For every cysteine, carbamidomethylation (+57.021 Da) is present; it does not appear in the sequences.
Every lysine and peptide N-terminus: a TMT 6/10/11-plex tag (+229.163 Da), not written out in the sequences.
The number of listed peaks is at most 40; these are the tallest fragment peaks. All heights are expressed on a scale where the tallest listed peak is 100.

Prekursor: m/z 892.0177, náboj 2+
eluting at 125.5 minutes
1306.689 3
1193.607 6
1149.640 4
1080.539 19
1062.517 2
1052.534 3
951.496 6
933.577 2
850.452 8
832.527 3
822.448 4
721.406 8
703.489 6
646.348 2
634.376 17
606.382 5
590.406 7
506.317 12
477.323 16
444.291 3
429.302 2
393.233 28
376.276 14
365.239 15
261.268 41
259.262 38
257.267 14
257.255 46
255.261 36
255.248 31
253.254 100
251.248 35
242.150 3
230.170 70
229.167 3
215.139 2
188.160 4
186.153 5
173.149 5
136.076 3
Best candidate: YLQSETELITK, probability 99%
Formula: C75[13C]8H137N15[15N]2O25 | Calculated monoisotopic mass: 1782.0181 Da | Mass error: +1.6 ppm | Intensity explained: 39% | Cleavages seen: 10 of 10 | Taxon: Mytilus galloprovincialis
Assigned peaks: imm Y 136.08, cleaved tag 230.17, a(1) 365.24, y(1) 376.28, b(1) 393.23, y(2) 477.32, b(2) 506.32, y(3) 590.41, a(3) 606.38, b(3) 634.38, y(4) 703.49, b(4) 721.41, a(5) 822.45, y(5) 832.53, b(5) 850.45, y(6) 933.58, b(6) 951.50, b(7)-18 1062.52, b(7) 1080.54

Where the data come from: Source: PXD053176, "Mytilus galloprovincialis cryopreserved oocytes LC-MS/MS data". Origin (species): Mytilus galloprovincialis. Conditions of this sample: material: oocytes; multiplexed conditions: seawater control, DMSO 1.5 M, ethylene glycol 1.5 M, each cryoprotectant with flash freezing or monitored slow freezing; fraction: 4. The peptides result from digestion with trypsin. The instrument used was LTQ Orbitrap Elite.